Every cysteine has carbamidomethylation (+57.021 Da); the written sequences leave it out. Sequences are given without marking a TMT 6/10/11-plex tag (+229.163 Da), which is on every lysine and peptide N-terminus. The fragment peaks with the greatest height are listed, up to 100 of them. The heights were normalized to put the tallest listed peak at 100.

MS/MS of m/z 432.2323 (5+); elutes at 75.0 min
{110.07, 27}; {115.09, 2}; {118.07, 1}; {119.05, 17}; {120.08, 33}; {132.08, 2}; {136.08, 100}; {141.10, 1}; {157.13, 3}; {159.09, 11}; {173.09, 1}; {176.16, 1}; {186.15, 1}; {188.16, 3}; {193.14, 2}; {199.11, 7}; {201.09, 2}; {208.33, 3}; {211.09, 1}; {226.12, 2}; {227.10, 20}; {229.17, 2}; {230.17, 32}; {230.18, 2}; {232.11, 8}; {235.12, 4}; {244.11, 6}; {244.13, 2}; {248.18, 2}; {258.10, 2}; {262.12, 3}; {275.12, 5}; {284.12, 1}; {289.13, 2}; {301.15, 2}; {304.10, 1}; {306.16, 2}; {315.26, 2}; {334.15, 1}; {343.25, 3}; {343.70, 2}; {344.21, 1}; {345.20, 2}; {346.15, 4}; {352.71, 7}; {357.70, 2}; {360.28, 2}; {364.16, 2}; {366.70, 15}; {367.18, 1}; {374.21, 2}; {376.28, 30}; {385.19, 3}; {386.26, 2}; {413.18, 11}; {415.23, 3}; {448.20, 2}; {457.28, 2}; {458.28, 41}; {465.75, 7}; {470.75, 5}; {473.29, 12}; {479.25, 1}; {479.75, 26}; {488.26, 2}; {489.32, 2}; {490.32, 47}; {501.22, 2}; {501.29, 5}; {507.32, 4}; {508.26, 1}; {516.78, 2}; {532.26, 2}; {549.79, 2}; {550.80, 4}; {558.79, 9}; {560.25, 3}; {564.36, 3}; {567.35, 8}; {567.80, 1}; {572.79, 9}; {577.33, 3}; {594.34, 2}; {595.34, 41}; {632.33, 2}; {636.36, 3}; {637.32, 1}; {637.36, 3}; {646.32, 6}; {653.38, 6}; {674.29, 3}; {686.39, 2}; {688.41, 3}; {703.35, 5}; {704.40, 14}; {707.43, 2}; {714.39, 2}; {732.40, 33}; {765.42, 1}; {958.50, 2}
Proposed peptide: LDHHPEWFNVYNK
Assignment confidence: 99%
PTMs: only the fixed ones
Molecular formula: C96[13C]8H147N23[15N]2O25
Theoretical neutral mass: 2156.1209 Da
Precursor error: +1.9 ppm
Bonds covered: 12 of 12
Order not shown by the fragments: none
Peak labels: [(136.08, "Imm-Y"), (490.32, "y2"), (595.34, "b3"), (458.28, "b2"), (732.40, "b4"), (120.08, "Imm-F"), (230.17, "tag ion"), (376.28, "y1"), (110.07, "Imm-H"), (479.75, "b6^2"), (227.10, "int PE"), (366.70, "b4^2"), (704.40, "a4"), (473.29, "y2-17"), (413.18, "int PEW"), (159.09, "Imm-W"), (572.79, "b7^2"), (567.35, "a3"), (199.11, "int PE-28"), (653.38, "y3"), (646.32, "b8^2"), (275.12, "int HH"), (470.75, "b6-18^2"), (703.35, "b9^2"), (346.15, "int HPE-18"), (235.12, "int HP"), (343.25, "b1"), (560.25, "int PEWF"), (577.33, "b3-18"), (674.29, "int PEWFN"), (636.36, "y3-17"), (262.12, "int FN"), (415.23, "b5^2"), (315.26, "a1"), (357.70, "b4-18^2"), (306.16, "int WF-28"), (501.22, "int HHPE"), (714.39, "b4-18"), (448.20, "int WFN"), (958.50, "b6"), (364.16, "int HPE"), (637.32, "b8-18^2"), (334.15, "int WF")]

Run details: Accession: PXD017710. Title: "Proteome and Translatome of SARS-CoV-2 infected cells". Taxonomy: Homo sapiens. Conditions of this sample: run type: fraction series; material: cells; fraction: 5. enzyme=trypsin. MS2 spectra: HCD, acquired on Q Exactive HF.